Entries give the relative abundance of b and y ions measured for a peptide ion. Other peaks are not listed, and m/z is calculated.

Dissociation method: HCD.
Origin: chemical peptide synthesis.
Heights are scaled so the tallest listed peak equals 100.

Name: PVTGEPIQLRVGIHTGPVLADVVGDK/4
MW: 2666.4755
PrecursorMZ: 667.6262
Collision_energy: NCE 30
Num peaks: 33
147.113 17 y1
197.128 62 b2
262.140 5 y2
298.176 13 b3
319.161 11 y3
355.198 6 b4
418.230 5 y4
484.240 9 b5
499.956 5 b14+++
506.787 15 y10++
517.298 6 y5
526.295 3 y16+++
533.639 9 b15+++
552.646 6 b16+++
585.822 5 y12++
624.359 7 b12++
632.325 9 y6
654.351 15 y13++
679.393 7 b20+++
680.901 4 b13++
694.377 4 b7
703.362 17 y7
717.736 5 b21+++
728.755 27 y21+++
749.430 10 b14++
790.776 18 y23+++
816.446 13 y8
824.459 100 y24+++
828.465 15 b16++
857.482 14 y25+++
1012.567 11 y10
1069.589 10 y11
1092.629 7 y21++

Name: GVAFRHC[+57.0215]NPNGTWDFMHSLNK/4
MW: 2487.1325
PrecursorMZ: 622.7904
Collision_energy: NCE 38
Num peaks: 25
131.081 10 y2++
147.113 100 y1
157.097 80 b2
228.134 45 b3
261.156 58 y2
299.669 26 y5++
374.240 21 y3
414.700 20 b7++
461.272 77 y4
471.722 83 b8++
520.248 30 b9++
531.304 51 b5
577.270 35 b10++
589.277 13 y9++
598.331 91 y5
605.780 27 b11++
639.800 18 y10++
656.304 27 b12++
668.363 47 b6
729.371 39 y6
806.857 41 b14++
828.393 17 b7
876.440 25 y7
942.436 77 b8
991.467 39 y8

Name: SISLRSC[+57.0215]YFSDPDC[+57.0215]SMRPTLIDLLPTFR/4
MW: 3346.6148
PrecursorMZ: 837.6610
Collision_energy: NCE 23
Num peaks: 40
175.119 5 y1
201.123 17 b2
260.648 19 y4++
288.155 2 b3
317.190 3 y5++
484.237 3 b8++
520.288 100 y4
557.341 2 b5
557.771 8 b9++
601.287 4 b10++
633.372 16 y5
658.801 26 b11++
678.017 59 y17+++
707.327 4 b12++
716.359 6 y18+++
721.430 5 y12++
745.370 9 y19+++
746.456 6 y6
794.392 5 y20+++
804.403 6 b7
830.466 9 y14++
861.483 19 y7
868.063 11 b22+++
910.482 9 y15++
943.452 4 b24+++
967.467 14 b8
967.995 8 y16++
974.567 5 y8
1016.521 50 y17++
1031.943 7 b17++
1049.840 21 y26+++
1074.035 9 y18++
1114.535 9 b9
1117.551 19 y19++
1187.535 12 b20++
1201.567 5 b10
1301.590 18 b22++
1316.594 17 b11
1358.132 12 b23++
1414.674 4 b24++

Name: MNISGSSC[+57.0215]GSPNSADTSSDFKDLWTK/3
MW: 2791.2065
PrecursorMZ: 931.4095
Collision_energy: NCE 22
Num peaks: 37
147.113 4 y1
246.091 100 b2
248.160 4 y2
359.175 48 b3
434.240 4 y3
446.207 26 b4
469.261 3 y7++
503.228 6 b5
547.324 5 y4
570.290 2 y9++
590.260 11 b6
613.806 2 y10++
662.351 2 y5
664.330 6 y11++
677.292 5 b7
721.844 5 y12++
757.362 4 y13++
800.878 3 y14++
837.323 5 b8
857.900 2 y15++
894.344 4 b9
906.426 44 y16++
937.514 4 y7
949.942 11 y17++
978.453 28 y18++
981.376 8 b10
1052.541 2 y8
1058.468 28 y19++
1101.984 33 y20++
1139.573 2 y9
1145.500 16 y21++
1174.011 47 y22++
1217.527 88 y23++
1226.605 4 y10
1274.069 15 y24++
1327.653 5 y11
1442.680 3 y12

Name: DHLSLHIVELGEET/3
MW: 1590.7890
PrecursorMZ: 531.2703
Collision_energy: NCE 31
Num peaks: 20
120.066 84 y1
249.108 7 y2
253.093 26 b2
352.180 48 b6++
366.177 12 b3
408.722 38 b7++
453.209 5 b4
458.256 30 b8++
522.777 100 b9++
566.293 7 b5
579.319 23 b10++
607.830 41 b11++
672.351 13 b12++
703.352 39 b6
816.436 21 b7
915.505 17 b8
1044.547 22 b9
1157.631 5 b10
1214.653 9 b11
1343.695 5 b12